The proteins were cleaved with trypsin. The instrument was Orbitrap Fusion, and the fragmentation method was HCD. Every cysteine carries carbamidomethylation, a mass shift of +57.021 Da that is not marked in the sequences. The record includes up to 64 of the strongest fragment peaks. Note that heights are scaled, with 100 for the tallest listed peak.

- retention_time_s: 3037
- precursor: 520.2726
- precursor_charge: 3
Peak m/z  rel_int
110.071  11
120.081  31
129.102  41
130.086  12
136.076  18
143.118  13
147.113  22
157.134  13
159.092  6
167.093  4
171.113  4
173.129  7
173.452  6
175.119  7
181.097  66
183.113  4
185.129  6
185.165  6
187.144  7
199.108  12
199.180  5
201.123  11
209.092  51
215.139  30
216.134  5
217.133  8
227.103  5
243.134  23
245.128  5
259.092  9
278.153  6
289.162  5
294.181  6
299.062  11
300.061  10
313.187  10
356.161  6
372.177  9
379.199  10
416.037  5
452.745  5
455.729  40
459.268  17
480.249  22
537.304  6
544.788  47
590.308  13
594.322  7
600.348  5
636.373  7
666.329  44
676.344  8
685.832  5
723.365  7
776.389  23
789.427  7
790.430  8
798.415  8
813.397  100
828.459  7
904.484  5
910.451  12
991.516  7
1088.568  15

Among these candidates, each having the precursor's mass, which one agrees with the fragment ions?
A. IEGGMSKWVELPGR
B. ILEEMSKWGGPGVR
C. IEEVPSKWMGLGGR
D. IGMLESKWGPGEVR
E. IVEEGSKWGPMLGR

Candidate C, IEEVPSKWMGLGGR. b and y ions with a match: 3 for A, 2 for B, 14 for C, 3 for D and 4 for E.

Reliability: 99%
Ions assigned:
imm W: 159.09
y(1)+: 175.12
a(2)+: 215.14
b(2)+: 243.13
y(3)+: 289.16
int PSK: 313.19
b(3)+: 372.18
y(8)++: 452.75
y(5)+: 459.27
y(10)++: 544.79
y(6)+: 590.31
y(11)++: 594.32
y(13)++: 723.37
y(7)+: 776.39
y(8)+: 904.48
y(9)+: 991.52
y(10)+: 1088.57